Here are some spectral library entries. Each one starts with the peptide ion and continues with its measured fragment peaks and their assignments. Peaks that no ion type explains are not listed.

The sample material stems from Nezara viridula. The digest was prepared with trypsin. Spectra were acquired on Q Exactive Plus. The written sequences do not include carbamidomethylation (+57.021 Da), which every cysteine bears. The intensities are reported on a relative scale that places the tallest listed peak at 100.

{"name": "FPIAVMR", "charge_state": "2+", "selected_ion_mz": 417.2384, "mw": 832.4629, "peaks": [[70.07, 91, "immonium P"], [72.08, 13, "immonium V"], [86.10, 66, "immonium L/I"], [104.05, 4, "immonium M"], [120.08, 70, "immonium F"], [143.12, 1, "internal-AV-CO"], [157.13, 1, "internal-IA-CO"], [158.09, 1, "y1-NH3+"], [171.11, 3, "internal-AV"], [175.12, 15, "y1+"], [183.15, 49, "internal-PI-CO"], [185.13, 3, "internal-IA"], [211.14, 21, "internal-PI"], [217.13, 38, "a2+"], [245.13, 19, "b2+"], [282.18, 6, "internal-PIA"], [289.13, 6, "y2-NH3+"], [306.16, 5, "y2+"], [343.70, 88, "y6++"], [381.25, 2, "internal-PIAV"], [388.20, 2, "y3-NH3+"], [405.23, 13, "y3+"], [459.24, 1, "y4-NH3+"], [476.26, 100, "y4+"], [572.33, 1, "y5-NH3+"], [589.35, 64, "y5+"], [686.40, 22, "y6+"]]}
Match probability: 99%

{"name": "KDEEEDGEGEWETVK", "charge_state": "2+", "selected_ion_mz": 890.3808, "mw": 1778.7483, "peaks": [[129.10, 100, "y1-H2O+"], [130.09, 23, "y1-NH3+"], [147.11, 54, "y1+"], [159.09, 47, "immonium W"], [187.07, 11, "internal-GE"], [244.13, 23, "b2+"], [246.18, 25, "y2+"], [316.13, 14, "internal-EW"], [347.23, 59, "y3+"], [355.16, 15, "b3-H2O+"], [476.27, 23, "y4+"], [502.21, 18, "b4+"], [631.25, 18, "b5+"], [662.35, 46, "y5+"], [746.29, 85, "b6+"], [848.41, 42, "y7+"], [881.38, 66, "precursor-H2O++"], [1034.48, 90, "y9+"], [1118.41, 60, "b10+"], [1149.51, 43, "y10+"], [1278.54, 41, "y11+"], [1407.58, 21, "y12+"], [1433.53, 16, "b12+"], [1534.60, 16, "b13+"], [1633.66, 16, "b14+"], [1651.67, 49, "y14+"]]}
Match probability: 99%

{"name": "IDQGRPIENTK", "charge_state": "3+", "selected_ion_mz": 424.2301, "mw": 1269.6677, "peaks": [[88.04, 1, "immonium D"], [101.07, 4, "immonium Q"], [129.10, 14, "y1-H2O+"], [130.09, 7, "y1-NH3+"], [147.11, 12, "y1+"], [201.12, 10, "a2+"], [216.10, 2, "internal-NT"], [229.12, 9, "b2+"], [230.15, 3, "y2-H2O+"], [244.09, 4, "internal-DQ"], [248.16, 9, "y2+"], [342.19, 3, "y6-H2O++"], [345.18, 2, "y3-NH3+"], [351.20, 2, "y6++"], [362.20, 6, "y3+"], [457.22, 5, "internal-DQGR"], [457.76, 13, "y8++"], [473.24, 2, "y4-H2O+"], [491.25, 3, "y4+"], [512.78, 8, "y9-H2O++"], [513.28, 21, "y9-NH3++"], [521.79, 47, "y9++"], [553.27, 1, "b5-NH3+"], [570.30, 10, "b5+"], [570.79, 14, "y10-NH3++"], [579.30, 100, "y10++"], [667.35, 4, "b6+"], [701.39, 6, "y6+"], [897.48, 3, "y8-NH3+"], [914.50, 3, "y8+"]]}
Match probability: 99%